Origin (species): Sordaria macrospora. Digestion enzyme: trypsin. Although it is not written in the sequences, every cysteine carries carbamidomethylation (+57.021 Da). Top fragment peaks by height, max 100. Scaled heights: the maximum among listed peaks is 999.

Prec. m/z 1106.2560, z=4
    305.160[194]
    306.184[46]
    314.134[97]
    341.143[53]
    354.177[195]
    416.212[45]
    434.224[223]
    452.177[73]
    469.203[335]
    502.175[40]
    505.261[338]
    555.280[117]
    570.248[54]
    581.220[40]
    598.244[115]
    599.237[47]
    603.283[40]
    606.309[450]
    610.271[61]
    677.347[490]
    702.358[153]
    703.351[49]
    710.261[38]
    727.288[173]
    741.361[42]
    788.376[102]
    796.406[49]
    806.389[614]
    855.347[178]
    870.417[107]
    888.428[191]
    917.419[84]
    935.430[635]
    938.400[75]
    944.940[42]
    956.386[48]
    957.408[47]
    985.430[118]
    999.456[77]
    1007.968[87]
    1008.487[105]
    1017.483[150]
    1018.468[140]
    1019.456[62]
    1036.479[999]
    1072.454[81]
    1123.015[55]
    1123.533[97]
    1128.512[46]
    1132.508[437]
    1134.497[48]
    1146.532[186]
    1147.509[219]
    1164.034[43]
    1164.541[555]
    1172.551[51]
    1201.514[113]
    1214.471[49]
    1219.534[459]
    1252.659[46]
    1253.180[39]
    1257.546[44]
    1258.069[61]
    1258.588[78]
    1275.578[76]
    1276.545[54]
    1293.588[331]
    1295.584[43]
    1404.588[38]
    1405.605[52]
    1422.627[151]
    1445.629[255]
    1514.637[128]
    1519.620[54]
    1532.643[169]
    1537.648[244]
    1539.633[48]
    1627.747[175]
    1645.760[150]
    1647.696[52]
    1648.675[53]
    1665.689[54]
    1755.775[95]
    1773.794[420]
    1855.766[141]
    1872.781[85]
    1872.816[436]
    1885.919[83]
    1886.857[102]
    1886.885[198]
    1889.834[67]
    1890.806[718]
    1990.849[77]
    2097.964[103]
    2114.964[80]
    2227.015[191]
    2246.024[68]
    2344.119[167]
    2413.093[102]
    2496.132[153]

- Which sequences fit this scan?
  FPSRDVWEDSPESLQLQTEVSTPQQDEEQTEEATAESAK (confidence 0.99)

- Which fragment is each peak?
  1036.479: y10; 1890.806: y17; 935.430: y9; 806.389: y8; 1164.541: y11; 677.347: y7; 1219.534: b10; 606.309: y6; 1132.508: b9; 1872.816: y17-H2O; 1773.794: b15; 505.261: y5; 469.203: int. PQQD; 1293.588: y12; 1445.629: b12; 1537.648: y14; 434.224: y4; 1147.509: y11-NH3; 1886.885: b16; 354.177: int. PQQ; 888.428: b7; 2227.015: b19-H2O; 1146.532: y11-H2O; 1627.747: b14-H2O; 727.288: int. PQQDEE; 1532.643: b13; 2344.119: b20; 702.358: b6; 1422.627: y13; 1645.760: b14; 1017.483: b8; 1018.468: y10-H2O; 1514.637: b13-H2O; 555.280: int. PESLQ; 598.244: int. PQQDE; 1201.514: b10-H2O; 870.417: b7-H2O; 2097.964: b18-H2O; 788.376: y8-H2O; 2413.093: b21-H2O; 314.134: int. SPE; 1755.775: b15-H2O; 1007.968: b17(2+); 917.419: y9-H2O; 999.456: b8-H2O; 1275.578: y12-H2O; 1019.456: y10-NH3; 1258.069: b22-NH3(2+); 610.271: b10(2+); 1123.015: b19(2+); 1665.689: y15; 1519.620: y14-H2O; 1276.545: y12-NH3; 1648.675: y15-NH3; 1647.696: y15-H2O; 1405.605: y13-NH3; 1172.551: b20(2+); 416.212: y4-H2O; 1164.034: b20-NH3(2+); 741.361: int. PSRDVW; 603.283: b5; 502.175: int. QDEE; 1404.588: y13-H2O

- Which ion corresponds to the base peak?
  Assignment for m/z 1036.479: y10, i.e. the last 10 residues (TEEATAESAK), charge 1+.

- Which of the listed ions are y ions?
  y4, y5, y6, y7, y8, y9, y10, y11, y12, y13, y14, y15 and y17.

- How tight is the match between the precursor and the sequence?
  The theoretical m/z is 1106.2558, which gives an error of +0.1 ppm.